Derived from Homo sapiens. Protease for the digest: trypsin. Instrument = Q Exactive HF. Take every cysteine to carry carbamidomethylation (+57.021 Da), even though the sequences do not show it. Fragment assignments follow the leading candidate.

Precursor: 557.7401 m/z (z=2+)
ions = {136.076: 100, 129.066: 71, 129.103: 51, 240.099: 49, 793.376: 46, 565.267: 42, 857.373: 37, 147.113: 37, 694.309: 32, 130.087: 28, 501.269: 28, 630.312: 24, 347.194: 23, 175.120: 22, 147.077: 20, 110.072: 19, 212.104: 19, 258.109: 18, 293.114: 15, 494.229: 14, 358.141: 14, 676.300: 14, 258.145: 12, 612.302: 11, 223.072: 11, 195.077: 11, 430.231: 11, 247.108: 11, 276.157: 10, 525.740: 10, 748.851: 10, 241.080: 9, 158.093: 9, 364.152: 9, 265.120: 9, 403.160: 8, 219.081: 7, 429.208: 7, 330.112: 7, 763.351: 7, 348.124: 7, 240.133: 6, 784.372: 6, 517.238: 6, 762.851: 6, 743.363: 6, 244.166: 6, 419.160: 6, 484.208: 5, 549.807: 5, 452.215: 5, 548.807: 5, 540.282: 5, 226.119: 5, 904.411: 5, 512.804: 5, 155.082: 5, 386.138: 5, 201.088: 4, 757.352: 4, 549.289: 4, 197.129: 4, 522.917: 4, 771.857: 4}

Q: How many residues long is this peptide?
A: It has 9 residues.

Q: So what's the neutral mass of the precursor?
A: 1113.466 Da; that is (m/z − 1.00728) times 2.

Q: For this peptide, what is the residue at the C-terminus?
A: K, lysine.

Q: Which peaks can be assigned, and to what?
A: 147.11 [y1] | 276.16 [y2] | 347.19 [y3] | 494.23 [y4] | 565.27 [y5] | 694.31 [y6] | 857.37 [y7] | 258.11 [b2] | 129.10 [y1-H2O] | 130.09 [y1-NH3] | 258.15 [y2-H2O] | 430.23 [y4-CH4SO] | 501.27 [y5-CH4SO] | 630.31 [y6-CH4SO] | 676.30 [y6-H2O] | 793.38 [y7-CH4SO] | 240.10 [b2-H2O] | 241.08 [b2-NH3] | 403.16 [b3-H2O] | 525.74 [prec-CH4SO^2] | 201.09 [internal EA] | 219.08 [internal AM[+15.9949]] | 265.12 [internal YE-CO] | 293.11 [internal YE] | 330.11 [internal EAM[+15.9949]-H2O] | 348.12 [internal EAM[+15.9949]] | 364.15 [internal YEA] | 419.16 [internal EAM[+15.9949]A] | 136.08 [imm(Y)]

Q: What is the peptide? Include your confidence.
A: EQYEAM[+15.9949]AEK (prob. 0.99)

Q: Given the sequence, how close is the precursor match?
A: Using the theoretical m/z of 557.7397, one obtains an error of +0.7 ppm.